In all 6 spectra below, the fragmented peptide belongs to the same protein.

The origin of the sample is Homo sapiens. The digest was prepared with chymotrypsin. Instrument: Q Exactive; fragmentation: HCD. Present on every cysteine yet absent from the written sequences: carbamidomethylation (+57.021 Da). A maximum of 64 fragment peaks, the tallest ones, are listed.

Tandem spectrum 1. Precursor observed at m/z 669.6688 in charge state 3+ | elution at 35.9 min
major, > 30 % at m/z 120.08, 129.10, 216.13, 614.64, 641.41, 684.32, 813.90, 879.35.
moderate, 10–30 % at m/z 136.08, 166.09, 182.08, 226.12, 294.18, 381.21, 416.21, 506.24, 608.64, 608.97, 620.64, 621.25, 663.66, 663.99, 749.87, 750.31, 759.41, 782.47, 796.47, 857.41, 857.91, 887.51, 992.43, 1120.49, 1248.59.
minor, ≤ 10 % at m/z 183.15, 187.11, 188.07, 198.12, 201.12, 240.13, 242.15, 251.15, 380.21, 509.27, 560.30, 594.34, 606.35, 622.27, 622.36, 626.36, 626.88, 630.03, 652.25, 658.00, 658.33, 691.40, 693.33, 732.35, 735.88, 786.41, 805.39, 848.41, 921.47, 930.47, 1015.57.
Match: RSFDDEEIQKHLQSKF
Conf.: very strong
Fragment matches:
y1: 166.09
y2: 294.18
y3: 381.21
y4: 509.27
y5: 622.36
y6: 759.41
y6^2: 380.21
y7: 887.51
y8: 1015.57
b4: 506.24
b6: 750.31
b7: 879.35
b8: 992.43
b9: 1120.49
b10: 1248.59
b11^2: 693.33
b12^2: 749.87
b13^2: 813.90
b14^2: 857.41
b15^2: 921.47
b11-H2O^2: 684.32
b13-NH3^2: 805.39
b14-H2O^2: 848.41
p-H2O^3: 663.66
p-NH3^3: 663.99
int. SK-H2O: 198.12
int. SK: 216.13
int. IQ: 242.15
int. HL: 251.15
imm. F: 120.08
b14^2 13C: 857.91

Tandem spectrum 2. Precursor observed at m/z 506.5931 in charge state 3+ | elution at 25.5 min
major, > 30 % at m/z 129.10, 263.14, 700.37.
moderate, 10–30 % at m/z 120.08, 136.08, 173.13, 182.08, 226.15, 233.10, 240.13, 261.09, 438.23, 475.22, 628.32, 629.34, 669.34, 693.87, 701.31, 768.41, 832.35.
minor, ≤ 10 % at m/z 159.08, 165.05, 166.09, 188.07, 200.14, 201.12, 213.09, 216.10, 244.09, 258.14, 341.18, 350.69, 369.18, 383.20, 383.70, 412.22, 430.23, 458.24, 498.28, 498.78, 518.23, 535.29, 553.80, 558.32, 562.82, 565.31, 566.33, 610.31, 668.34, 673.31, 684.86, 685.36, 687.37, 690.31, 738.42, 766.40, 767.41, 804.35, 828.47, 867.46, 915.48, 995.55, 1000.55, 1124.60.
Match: MEKETAKPKPDPF
Conf.: very strong
Fragment matches:
y1: 166.09
y2: 263.14
y4: 475.22
y6: 700.37
y6^2: 350.69
y7: 828.47
y9: 1000.55
y11^2: 629.34
y12^2: 693.87
b2: 261.09
b4: 518.23
b6: 690.31
b11^2: 628.32
y12-H2O^2: 684.86
a2: 233.10
int. KPD: 341.18
int. KETA: 430.23
int. PKPD: 438.23
int. PKPDP: 535.29
imm. F: 120.08
y12-H2O^2 13C: 685.36

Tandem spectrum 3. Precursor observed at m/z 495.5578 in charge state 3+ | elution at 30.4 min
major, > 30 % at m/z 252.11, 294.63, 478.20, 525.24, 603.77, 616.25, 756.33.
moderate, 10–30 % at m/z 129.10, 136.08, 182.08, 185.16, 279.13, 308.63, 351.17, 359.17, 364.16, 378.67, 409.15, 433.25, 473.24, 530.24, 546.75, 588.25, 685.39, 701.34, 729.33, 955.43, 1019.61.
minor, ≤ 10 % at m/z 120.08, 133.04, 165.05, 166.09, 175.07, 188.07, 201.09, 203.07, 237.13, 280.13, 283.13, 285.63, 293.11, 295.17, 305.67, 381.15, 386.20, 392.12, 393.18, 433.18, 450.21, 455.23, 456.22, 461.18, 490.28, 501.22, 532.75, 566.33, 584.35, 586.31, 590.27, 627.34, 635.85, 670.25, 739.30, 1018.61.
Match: DSRPCLPEHNPY
Conf.: very strong
Fragment matches:
y1: 182.08
y2: 279.13
y3: 393.18
y4: 530.24
y6: 756.33
y6^2: 378.67
b2: 203.07
b3: 359.17
b4: 456.22
b5: 616.25
b5^2: 308.63
b6: 729.33
b8: 955.43
b9^2: 546.75
b10^2: 603.77
y6-NH3: 739.30
a2: 175.07
a5: 588.25
a6: 701.34
int. HN: 252.11
int. PEH: 364.16
int. EHN: 381.15
int. PEHN: 478.20
int. SRPC: 501.22
imm. C(cam): 133.04
imm. Y: 136.08

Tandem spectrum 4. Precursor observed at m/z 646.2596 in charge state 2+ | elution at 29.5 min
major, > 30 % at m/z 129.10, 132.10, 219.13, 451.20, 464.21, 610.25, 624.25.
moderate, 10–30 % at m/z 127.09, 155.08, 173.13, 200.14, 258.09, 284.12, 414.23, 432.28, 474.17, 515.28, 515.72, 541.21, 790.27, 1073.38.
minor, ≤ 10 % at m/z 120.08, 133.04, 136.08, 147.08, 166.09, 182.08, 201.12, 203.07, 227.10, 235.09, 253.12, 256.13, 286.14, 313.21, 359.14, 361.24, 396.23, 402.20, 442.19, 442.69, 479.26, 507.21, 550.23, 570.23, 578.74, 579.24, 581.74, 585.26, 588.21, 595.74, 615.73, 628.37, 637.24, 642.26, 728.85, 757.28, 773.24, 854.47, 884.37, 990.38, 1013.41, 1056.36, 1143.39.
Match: GPEPCTDNSDSL
Conf.: very strong
Fragment matches:
y1: 132.10
y2: 219.13
b2: 155.08
b3: 284.12
b5: 541.21
b6: 642.26
b7: 757.28
b10: 1073.38
y2-H2O: 201.12
y9-H2O: 990.38
b6-H2O: 624.25
b10-NH3: 1056.36
b11-NH3: 1143.39
a2: 127.09
a3: 256.13
int. PCT: 359.14
int. PCTD: 474.17
int. PCTDN: 588.21
imm. C(cam): 133.04

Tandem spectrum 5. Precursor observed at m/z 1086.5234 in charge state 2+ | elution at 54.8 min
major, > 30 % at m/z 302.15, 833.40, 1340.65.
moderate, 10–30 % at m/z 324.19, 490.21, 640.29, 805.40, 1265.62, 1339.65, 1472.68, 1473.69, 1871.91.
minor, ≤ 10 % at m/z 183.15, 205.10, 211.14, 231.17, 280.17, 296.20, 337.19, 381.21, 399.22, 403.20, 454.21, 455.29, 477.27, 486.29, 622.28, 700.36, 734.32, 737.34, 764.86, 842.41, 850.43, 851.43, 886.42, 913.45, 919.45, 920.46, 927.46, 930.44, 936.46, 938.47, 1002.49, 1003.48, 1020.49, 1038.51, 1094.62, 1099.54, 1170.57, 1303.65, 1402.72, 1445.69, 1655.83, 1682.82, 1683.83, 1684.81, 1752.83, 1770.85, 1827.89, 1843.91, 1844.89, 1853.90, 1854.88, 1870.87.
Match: MRSDPFVPPAASSEPLSTPW
Conf.: very strong
Fragment matches:
y1: 205.10
y2: 302.15
y3: 403.20
y6: 700.36
y13: 1339.65
b4: 490.21
b6: 734.32
b7: 833.40
b8: 930.44
b14: 1472.68
b16: 1682.82
b17-NH3: 1752.83
a7: 805.40
int. PL-CO: 183.15
int. PL: 211.14
int. PPAA: 337.19
int. PLST: 399.22

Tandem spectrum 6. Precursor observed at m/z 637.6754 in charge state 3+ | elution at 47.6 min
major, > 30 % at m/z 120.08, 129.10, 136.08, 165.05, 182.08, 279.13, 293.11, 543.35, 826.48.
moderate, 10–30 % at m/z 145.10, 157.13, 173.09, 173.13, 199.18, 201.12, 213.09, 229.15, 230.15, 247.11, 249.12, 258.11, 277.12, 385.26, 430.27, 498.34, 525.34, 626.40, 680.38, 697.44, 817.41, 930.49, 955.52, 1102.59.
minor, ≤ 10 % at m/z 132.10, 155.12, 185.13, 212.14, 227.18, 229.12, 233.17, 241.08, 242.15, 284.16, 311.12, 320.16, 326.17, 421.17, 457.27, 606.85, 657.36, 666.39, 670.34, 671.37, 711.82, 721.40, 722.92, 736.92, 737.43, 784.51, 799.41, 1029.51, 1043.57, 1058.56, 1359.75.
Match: ISTKLPDKTVEFLQEY
Conf.: very strong
Fragment matches:
y1: 182.08
y2: 311.12
b2: 201.12
b4: 430.27
b5: 543.35
b11^2: 606.85
b12: 1359.75
b12^2: 680.38
b13^2: 736.92
y2-H2O: 293.11
b3-H2O: 284.16
b5-H2O: 525.34
b7-H2O: 737.43
a2: 173.13
int. LPD: 326.17
int. PDKTVE: 670.34
imm. F: 120.08
imm. Y: 136.08

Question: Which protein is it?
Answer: A-kinase anchor protein 8 (AKAP8, O43823).

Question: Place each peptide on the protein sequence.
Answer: GPEPCTDNSDSL (81-92), DSRPCLPEHNPY (135-146), MRSDPFVPPAASSEPLSTPW (205-224), RSFDDEEIQKHLQSKF (398-413), ISTKLPDKTVEFLQEY (421-436), MEKETAKPKPDPF (452-464).

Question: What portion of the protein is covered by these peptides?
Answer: 89 of its 692 residues (13%).